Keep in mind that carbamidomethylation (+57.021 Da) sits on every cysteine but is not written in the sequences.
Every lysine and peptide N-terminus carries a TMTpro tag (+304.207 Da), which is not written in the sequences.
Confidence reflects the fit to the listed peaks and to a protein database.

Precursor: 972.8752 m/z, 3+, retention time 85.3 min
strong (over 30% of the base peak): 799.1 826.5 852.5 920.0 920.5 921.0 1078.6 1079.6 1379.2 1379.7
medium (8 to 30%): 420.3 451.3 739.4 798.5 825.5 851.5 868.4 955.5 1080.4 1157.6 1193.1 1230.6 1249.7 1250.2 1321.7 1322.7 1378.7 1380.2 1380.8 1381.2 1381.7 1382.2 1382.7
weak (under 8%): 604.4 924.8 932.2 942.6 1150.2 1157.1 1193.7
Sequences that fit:
- DIAPVLNLRPSDAGDPIGQMTK (90%)
Calculated mass: 2915.6036 Da
Matched intensity: 38%
Protein's organism: Streptomyces formicae
Measured neutral mass: 2915.604 Da
Peak labels:
  451.3 y(1)
  868.4 y(5)
  1078.6 y(7)
  1193.7 y(8)
  1321.7 y(10)
  739.4 y(18)+++
  1157.6 y(19)++
  1193.1 y(20)++
  1249.7 y(21)++
  420.3 b(1)
  604.4 b(3)
  798.5 b(12)++
  920.5 b(15)++
  851.5 y(5)-NH3
  1079.6 y(7) iso1

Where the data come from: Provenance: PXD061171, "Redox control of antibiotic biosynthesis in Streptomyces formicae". The sample comes from Streptomyces formicae. Recorded for this sample: material: whole-cell biomass; medium: SFM agar; time: 5 days growth. The digesting enzyme was trypsin. The measurements used Orbitrap Eclipse as the mass spectrometer and CID for fragmentation. The fragment scans are low resolution (about ±0.5 m/z).